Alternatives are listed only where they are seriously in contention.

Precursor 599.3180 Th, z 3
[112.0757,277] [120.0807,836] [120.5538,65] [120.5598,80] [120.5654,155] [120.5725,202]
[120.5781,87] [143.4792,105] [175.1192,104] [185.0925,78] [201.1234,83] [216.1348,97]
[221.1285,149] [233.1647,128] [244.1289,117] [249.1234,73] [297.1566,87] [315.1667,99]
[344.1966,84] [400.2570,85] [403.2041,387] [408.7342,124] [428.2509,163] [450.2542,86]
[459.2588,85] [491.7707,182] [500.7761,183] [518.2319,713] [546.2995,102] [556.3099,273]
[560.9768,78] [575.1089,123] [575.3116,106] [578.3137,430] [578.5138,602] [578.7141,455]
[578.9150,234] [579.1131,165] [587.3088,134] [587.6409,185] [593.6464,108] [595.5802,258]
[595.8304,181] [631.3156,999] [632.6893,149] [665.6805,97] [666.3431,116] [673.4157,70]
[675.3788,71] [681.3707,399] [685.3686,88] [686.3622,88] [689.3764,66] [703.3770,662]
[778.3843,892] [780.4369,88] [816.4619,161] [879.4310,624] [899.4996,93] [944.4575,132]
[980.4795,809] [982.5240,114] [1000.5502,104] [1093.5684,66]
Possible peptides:
* KS(fo)AIQFLTTFLDNNR - 40%
* (fo)-KSAIQFLTTFLDNNR - 30%
* K(fo)SAIQFLTTFLDNNR - 15%
The peaks do not settle the modification site.
Protein: Condensin complex subunit 1 (dpy-28, Q9U2M1)
Neutral mass: 1794.932 Da
Fragment ions for the leading candidate: 175.1192 (y(1)) | 403.2041 (y(3)) | 518.2319 (y(4)) | 631.3156 (y(5)) | 778.3843 (y(6)) | 879.4310 (y(7)) | 980.4795 (y(8)) | 1093.5684 (y(9)) | 244.1289 (b(2)) | 315.1667 (b(3)) | 428.2509 (b(4)) | 556.3099 (b(5)) | 703.3770 (b(6)) | 816.4619 (b(7)) | 408.7342 (b(7)++) | 459.2588 (b(8)++) | 297.1566 (b(3)-H2O) | 685.3686 (b(6)-H2O) | 899.4996 (b(8)-H2O) | 450.2542 (b(8)-H2O++) | 1000.5502 (b(9)-H2O) | 500.7761 (b(9)-H2O++) | 216.1348 (a(2)) | 400.2570 (a(4)) | 675.3788 (a(6)) | 593.6464 (precursor-NH3+++) | 221.1285 (int(TF-CO)) | 249.1234 (int(TF)) | 120.0807 (F immonium)

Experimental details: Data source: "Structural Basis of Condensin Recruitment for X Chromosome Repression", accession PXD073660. Sample species: Caenorhabditis elegans. Sample conditions: treatment: BS3 cross-linking; dose: 0.5 mM BS3; extract: in-gel trypsin digest of cross-linked bands. The digest was prepared with trypsin. Spectra were acquired on Orbitrap Ascend.